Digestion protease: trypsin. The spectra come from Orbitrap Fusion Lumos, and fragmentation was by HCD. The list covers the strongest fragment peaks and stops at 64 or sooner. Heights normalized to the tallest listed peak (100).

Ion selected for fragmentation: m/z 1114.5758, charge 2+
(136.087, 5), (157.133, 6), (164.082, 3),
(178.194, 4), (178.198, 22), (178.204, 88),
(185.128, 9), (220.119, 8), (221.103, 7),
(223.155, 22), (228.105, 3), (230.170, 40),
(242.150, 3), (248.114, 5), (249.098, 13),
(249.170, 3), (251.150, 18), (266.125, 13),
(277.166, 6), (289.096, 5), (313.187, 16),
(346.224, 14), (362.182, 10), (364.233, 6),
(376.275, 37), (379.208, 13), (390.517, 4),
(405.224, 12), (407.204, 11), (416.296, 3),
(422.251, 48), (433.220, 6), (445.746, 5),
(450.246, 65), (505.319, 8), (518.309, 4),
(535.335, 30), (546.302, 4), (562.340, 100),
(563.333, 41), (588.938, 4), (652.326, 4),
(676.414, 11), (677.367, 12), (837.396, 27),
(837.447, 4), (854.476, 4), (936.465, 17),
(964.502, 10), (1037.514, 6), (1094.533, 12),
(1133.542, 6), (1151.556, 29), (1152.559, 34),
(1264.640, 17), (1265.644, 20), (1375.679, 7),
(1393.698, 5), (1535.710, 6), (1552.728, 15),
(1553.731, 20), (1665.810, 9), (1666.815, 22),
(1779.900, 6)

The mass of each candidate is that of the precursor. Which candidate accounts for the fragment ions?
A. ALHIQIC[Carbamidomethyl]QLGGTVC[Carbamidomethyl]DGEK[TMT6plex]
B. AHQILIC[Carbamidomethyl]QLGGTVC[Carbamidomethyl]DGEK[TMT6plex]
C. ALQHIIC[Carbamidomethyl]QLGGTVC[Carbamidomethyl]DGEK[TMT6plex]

C, that is, ALQHIIC[Carbamidomethyl]QLGGTVC[Carbamidomethyl]DGEK[TMT6plex].

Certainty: 99%
Assignments: [(157.133, "a2"), (185.128, "b2"), (223.155, "int(HI-CO)"), (230.170, "intact tag"), (242.150, "int(LQ)"), (251.150, "int(HI)"), (266.125, "int(QH)"), (289.096, "int(C[Carbamidomethyl]Q)"), (313.187, "b3"), (364.233, "int(HII)"), (376.275, "y1"), (379.208, "int(LQH)"), (422.251, "a4"), (433.220, "b4-NH3"), (450.246, "b4"), (505.319, "y2"), (535.335, "a5"), (546.302, "b5-NH3"), (562.340, "y3"), (563.333, "b5"), (676.414, "b6"), (677.367, "y4"), (837.396, "y5"), (936.465, "y6"), (964.502, "b8"), (1037.514, "y7"), (1094.533, "y8"), (1133.542, "y9-H2O"), (1151.556, "y9"), (1152.559, "y9 13C"), (1264.640, "y10"), (1265.644, "y10 13C"), (1375.679, "y11-NH3"), (1535.710, "y12-NH3"), (1552.728, "y12"), (1553.731, "y12 13C"), (1665.810, "y13"), (1666.815, "b15")]